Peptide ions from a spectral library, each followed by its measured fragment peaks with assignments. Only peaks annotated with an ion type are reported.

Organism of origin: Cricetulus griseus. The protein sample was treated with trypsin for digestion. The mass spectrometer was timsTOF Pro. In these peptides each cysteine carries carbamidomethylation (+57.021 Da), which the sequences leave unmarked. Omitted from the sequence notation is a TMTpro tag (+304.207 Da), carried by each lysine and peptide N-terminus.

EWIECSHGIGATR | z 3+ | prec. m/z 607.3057
m/z 110.072: 100 <imm H>
m/z 159.092: 92 <imm W>
m/z 404.223: 14 <y4>
m/z 434.255: 20 <b1>
m/z 517.305: 10 <y5>
m/z 574.328: 46 <y6>
m/z 620.333: 44 <b2>
m/z 711.390: 36 <y7>
m/z 733.419: 19 <b3>
m/z 798.420: 13 <y8>
m/z 862.461: 18 <b4>
m/z 958.449: 20 <y9>
m/z 1087.490: 13 <y10>
Probability: 0.99

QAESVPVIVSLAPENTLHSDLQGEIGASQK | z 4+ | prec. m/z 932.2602
m/z 110.071: 15 <imm H>
m/z 169.133: 45 <VP-CO internal>
m/z 197.128: 16 <VP internal>
m/z 451.317: 15 <y1>
m/z 579.380: 10 <y2>
m/z 633.352: 11 <b3>
m/z 666.408: 25 <y3>
m/z 702.374: 14 <b4-H2O>
m/z 720.381: 21 <b4>
m/z 791.456: 10 <a5>
m/z 794.467: 26 <y5>
m/z 801.447: 14 <b5-H2O>
m/z 819.452: 100 <b5>
m/z 916.502: 12 <b6>
m/z 1015.570: 36 <b7>
m/z 1296.749: 18 <b10-H2O>
m/z 1673.872: 7 <y13>
m/z 1887.986: 8 <y15>
m/z 2228.141: 66 <y18>
m/z 2299.181: 18 <y19>
m/z 2412.269: 8 <y20>
Probability: 0.99

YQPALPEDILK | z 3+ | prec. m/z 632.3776
m/z 136.076: 23 <imm Y>
m/z 342.129: 23 <PED internal>
m/z 440.279: 8 <a1>
m/z 451.320: 28 <y1>
m/z 468.275: 31 <b1>
m/z 564.401: 31 <y2>
m/z 596.334: 100 <b2>
m/z 677.480: 8 <y3>
m/z 736.428: 12 <a4>
m/z 764.426: 44 <b4>
m/z 792.518: 14 <y4>
m/z 849.512: 8 <a5>
m/z 877.506: 10 <b5>
m/z 921.553: 9 <y5>
m/z 1018.605: 12 <y6>
Probability: 0.99